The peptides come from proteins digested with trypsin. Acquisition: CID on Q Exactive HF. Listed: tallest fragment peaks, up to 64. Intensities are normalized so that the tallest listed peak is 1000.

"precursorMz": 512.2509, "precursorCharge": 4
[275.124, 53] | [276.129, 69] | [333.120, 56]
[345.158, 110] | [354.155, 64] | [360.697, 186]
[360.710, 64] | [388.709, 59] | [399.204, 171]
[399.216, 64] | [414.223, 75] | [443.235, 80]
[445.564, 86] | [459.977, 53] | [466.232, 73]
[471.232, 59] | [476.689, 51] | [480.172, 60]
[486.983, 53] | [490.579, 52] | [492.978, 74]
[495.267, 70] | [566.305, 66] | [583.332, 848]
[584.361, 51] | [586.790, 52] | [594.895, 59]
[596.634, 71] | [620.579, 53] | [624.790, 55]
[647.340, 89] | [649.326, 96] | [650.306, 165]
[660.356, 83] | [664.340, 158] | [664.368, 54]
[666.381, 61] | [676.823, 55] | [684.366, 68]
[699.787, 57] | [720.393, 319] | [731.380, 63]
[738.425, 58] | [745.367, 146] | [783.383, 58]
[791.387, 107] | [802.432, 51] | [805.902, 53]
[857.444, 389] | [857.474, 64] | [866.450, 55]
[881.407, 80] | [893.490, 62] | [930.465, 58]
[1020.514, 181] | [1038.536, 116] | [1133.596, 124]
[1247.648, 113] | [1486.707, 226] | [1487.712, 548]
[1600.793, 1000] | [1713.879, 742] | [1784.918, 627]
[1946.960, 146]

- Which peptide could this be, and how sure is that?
  TC[Carbamidomethyl]AILC[Carbamidomethyl]H[Carbamidomethyl]IYHHALHSR
Estimated probability: 0.90

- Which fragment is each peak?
  * 275.12 = HH internal
* 333.12 = b3
* 345.16 = C[Carbamidomethyl]AI internal
* 360.70 = y6++
* 399.22 = y3
* 443.24 = y10+++
* 471.23 = H[Carbamidomethyl]IY internal
* 495.27 = y4-NH3
* 566.31 = y5-NH3
* 583.33 = y5
* 664.34 = y10++
* 720.39 = y6
* 857.44 = y7
* 1020.51 = y8
* 1133.60 = y9
* 1487.71 = y11
* 1600.79 = y12
* 1713.88 = y13
* 1784.92 = y14

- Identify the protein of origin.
  Eukaryotic translation initiation factor 3 subunit C (Eif3c, Q8R1B4), residues 564 to 579.